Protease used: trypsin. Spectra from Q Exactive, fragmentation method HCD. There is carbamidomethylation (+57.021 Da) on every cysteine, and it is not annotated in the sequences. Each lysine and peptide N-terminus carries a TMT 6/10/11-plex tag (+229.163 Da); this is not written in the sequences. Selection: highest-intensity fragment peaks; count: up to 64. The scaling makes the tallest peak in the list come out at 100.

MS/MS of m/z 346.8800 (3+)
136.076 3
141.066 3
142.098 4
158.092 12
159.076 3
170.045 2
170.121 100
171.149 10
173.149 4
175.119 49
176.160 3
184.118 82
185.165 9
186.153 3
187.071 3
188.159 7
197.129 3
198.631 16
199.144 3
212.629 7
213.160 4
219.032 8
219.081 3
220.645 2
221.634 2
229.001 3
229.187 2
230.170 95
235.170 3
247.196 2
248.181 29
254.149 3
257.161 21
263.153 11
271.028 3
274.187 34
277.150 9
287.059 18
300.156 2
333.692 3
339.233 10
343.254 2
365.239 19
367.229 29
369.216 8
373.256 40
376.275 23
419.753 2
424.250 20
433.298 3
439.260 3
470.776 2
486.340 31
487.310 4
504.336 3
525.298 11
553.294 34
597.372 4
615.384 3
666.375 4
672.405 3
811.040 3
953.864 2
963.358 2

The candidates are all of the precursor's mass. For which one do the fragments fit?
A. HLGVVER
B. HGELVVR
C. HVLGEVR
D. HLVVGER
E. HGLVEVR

B; HGELVVR. Series b and y, matched ions: 4 for A, 14 for B, 5 for C, 4 for D and 8 for E.

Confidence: 0.99
Matched peaks: 158.092 -> y1-NH3, 159.076 -> int GE-CO, 171.149 -> int VV-CO, 175.119 -> y1, 184.118 -> b1^2, 185.165 -> int LV-CO, 187.071 -> int GE, 199.144 -> int VV, 212.629 -> b2^2, 213.160 -> int LV, 230.170 -> cleaved tag, 257.161 -> y2-NH3, 274.187 -> y2, 277.150 -> b3^2, 300.156 -> int GEL, 333.692 -> b4^2, 339.233 -> a1, 367.229 -> b1, 373.256 -> y3, 424.250 -> b2, 486.340 -> y4, 525.298 -> a3, 553.294 -> b3, 597.372 -> y5-H2O, 615.384 -> y5, 666.375 -> b4, 672.405 -> y6